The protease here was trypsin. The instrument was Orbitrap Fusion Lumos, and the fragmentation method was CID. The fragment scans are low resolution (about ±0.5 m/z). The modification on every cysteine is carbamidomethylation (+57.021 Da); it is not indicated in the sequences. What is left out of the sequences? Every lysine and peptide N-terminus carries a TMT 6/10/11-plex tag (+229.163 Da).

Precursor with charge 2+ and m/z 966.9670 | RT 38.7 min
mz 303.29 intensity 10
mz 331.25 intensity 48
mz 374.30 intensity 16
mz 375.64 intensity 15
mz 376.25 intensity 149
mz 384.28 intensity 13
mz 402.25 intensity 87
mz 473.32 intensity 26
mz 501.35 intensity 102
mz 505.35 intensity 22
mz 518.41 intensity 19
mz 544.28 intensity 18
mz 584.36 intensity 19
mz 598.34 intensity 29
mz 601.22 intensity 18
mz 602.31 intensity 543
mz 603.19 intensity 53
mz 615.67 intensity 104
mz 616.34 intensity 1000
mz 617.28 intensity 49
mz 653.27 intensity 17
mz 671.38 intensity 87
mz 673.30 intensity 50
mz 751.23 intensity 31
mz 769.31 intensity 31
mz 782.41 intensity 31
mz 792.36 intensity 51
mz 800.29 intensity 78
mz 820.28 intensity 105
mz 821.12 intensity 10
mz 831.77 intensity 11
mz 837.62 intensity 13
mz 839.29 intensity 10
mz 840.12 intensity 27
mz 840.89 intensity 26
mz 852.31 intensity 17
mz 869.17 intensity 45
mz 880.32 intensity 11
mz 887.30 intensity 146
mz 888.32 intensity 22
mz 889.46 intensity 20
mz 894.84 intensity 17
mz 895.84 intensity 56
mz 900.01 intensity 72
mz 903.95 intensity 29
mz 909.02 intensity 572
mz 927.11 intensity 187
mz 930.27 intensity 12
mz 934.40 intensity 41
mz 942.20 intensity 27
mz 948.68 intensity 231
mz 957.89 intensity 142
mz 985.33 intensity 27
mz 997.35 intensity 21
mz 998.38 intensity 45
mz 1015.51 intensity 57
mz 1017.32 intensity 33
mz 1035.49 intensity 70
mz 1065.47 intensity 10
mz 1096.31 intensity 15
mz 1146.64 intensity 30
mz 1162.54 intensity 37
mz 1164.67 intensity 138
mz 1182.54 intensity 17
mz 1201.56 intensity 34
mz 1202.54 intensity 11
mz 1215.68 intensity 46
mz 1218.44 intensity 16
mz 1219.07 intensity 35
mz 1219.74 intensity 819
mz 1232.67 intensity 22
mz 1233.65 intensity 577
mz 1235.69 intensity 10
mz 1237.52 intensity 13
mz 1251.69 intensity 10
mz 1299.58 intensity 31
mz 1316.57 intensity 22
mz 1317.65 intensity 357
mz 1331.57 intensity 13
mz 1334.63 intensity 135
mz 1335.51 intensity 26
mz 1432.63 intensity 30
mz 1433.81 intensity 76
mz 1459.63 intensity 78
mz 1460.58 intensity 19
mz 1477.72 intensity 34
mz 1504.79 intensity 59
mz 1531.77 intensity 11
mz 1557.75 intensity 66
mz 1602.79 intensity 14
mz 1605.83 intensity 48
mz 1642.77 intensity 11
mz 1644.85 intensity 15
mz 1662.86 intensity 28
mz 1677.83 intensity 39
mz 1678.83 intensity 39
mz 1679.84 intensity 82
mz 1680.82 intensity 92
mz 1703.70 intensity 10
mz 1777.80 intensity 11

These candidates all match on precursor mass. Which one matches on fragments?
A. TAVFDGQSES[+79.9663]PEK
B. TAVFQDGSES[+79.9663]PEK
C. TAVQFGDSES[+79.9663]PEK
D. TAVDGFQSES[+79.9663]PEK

Option D, TAVDGFQSES[+79.9663]PEK.

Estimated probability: 99%
Identified fragments:
616.34: b4
1219.74: y9-H3PO4
1233.65: b10-H3PO4
602.31: y3
1317.65: y9
948.68: b7
376.25: y1
957.89: parent-H2O(2+)
1164.67: b9
1334.63: y10-H3PO4
820.28: b6
501.35: b3
671.38: y4-H3PO4
402.25: b2
800.29: y5-H3PO4
1459.63: b12-H3PO4
1433.81: y11-H3PO4
1035.49: b8
1557.75: b12
1504.79: y12-H3PO4
1015.51: y7-H3PO4
603.19: y3+i
673.30: b5
617.28: b4+i
331.25: b1
1162.54: y8-H3PO4
1299.58: y9-H2O
769.31: y4
1432.63: y10
1146.64: b9-H2O
598.34: b4-H2O
985.33: y6
473.32: a3
1335.51: y10-H3PO4+i
505.35: y2
1460.58: b12-H3PO4+i
1331.57: b10
821.12: b6+i